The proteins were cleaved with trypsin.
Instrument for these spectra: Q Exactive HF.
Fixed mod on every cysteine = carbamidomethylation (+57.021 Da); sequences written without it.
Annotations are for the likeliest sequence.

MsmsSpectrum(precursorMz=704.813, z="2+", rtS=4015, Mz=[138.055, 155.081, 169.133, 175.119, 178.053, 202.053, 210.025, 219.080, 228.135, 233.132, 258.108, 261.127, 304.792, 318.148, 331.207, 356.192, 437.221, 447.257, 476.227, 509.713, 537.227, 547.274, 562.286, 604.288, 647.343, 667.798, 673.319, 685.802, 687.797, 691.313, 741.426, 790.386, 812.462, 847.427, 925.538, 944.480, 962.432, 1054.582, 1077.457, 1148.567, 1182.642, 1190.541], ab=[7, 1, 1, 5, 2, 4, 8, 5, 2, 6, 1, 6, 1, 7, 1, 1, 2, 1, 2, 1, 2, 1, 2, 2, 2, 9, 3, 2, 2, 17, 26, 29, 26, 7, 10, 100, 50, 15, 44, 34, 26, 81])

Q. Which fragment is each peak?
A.
* 155.081 = b2-CH4SO
* 175.119 = y1
* 219.080 = b2
* 233.132 = int(M[+15.9949]L-CO)
* 261.127 = int(M[+15.9949]L)
* 476.227 = y3
* 604.288 = y4
* 691.313 = y5
* 790.386 = y6
* 962.432 = y8
* 1077.457 = y9
* 1190.541 = y10

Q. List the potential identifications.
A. AM[+15.9949]LDGDVSQWDR (secure, 99%)

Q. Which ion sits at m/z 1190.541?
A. m/z 1190.541 represents y10, namely the last 10 residues (LDGDVSQWDR), charge 1+.

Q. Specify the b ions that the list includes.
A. b2.

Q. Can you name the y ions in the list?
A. y1, y3, y4, y5, y6, y8, y9 and y10.

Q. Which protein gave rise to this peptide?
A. Partial AB-hydrolase lipase domain-containing protein (CHLRE_12g541352v5, A0A2K3D712), residues 1210 to 1221.